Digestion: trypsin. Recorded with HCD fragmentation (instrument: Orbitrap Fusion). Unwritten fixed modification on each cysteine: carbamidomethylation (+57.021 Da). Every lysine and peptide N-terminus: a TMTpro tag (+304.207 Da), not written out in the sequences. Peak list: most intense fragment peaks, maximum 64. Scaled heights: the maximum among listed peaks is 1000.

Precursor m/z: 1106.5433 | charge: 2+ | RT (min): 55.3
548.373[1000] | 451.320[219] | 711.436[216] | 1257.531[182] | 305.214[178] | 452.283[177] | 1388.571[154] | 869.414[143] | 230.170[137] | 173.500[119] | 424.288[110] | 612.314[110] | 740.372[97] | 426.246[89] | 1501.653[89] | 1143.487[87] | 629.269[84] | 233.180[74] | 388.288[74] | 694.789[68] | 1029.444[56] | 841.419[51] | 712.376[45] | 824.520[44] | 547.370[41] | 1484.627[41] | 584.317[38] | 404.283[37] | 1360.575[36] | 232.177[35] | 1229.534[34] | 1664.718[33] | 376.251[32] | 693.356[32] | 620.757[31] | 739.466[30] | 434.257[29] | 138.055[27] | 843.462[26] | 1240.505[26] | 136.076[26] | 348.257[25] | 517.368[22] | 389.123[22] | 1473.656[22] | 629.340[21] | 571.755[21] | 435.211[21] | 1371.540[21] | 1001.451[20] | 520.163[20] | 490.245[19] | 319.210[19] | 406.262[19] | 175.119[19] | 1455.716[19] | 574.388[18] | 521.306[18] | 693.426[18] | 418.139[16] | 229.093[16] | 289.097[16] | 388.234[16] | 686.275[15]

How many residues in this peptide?
Its length is 12 residues.

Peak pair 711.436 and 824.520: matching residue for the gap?
Between the peaks lies a gap of 113.084, matching leucine or isoleucine (L/I), for which the residue mass is 113.084.

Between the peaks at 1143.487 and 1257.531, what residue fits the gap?
It works out to 114.044, which fits asparagine (N) (residue mass 114.043).

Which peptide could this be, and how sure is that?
{"FCQECNNMLYPK": "99%"}

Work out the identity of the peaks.
451.320 = y1, 548.373 = y2, 711.436 = y3, 824.520 = y4, 452.283 = b1, 612.314 = b2, 740.372 = b3, 869.414 = b4, 1029.444 = b5, 1143.487 = b6, 1257.531 = b7, 1388.571 = b8, 1501.653 = b9, 1664.718 = b10, 693.426 = y3-H2O, 1240.505 = b7-NH3, 1371.540 = b8-NH3, 1484.627 = b9-NH3, 424.288 = a1, 584.317 = a2, 712.376 = a3, 841.419 = a4, 1001.451 = a5, 1229.534 = a7, 1360.575 = a8, 1473.656 = a9, 229.093 = int NN, 289.097 = int CQ, 389.123 = int CNN, 418.139 = int CQE, 520.163 = int CNNM, 136.076 = immonium Y, 305.214 = cleaved tag

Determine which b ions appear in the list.
b1, b2, b3, b4, b5, b6, b7, b8, b9 and b10.